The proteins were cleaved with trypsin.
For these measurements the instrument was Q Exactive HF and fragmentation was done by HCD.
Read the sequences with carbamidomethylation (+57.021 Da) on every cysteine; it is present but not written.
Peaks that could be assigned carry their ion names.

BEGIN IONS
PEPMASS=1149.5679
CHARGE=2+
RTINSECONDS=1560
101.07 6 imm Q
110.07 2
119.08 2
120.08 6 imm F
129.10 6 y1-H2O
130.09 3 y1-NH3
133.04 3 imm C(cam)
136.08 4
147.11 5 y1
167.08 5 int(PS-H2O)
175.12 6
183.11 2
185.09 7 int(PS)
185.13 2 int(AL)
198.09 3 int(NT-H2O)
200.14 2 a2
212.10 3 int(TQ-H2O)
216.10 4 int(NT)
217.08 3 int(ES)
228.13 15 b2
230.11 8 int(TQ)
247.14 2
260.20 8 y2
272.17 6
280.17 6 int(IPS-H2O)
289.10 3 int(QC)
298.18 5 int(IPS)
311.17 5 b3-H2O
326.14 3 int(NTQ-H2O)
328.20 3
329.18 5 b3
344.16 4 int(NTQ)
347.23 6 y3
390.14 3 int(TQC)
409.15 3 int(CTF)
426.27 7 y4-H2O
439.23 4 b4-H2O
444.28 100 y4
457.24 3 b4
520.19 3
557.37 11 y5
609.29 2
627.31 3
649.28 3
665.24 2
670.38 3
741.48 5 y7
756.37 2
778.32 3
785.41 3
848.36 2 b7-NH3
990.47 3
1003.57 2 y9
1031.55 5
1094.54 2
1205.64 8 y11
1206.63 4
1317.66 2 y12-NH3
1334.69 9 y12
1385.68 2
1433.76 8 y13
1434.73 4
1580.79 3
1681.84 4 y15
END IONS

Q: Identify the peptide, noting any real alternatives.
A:
#1 INTQCTFVESDFDALIPSLK [99%]

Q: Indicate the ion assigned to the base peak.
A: The peak at m/z 444.28 is the ion y4, which here means the last 4 residues (PSLK), charge 1+.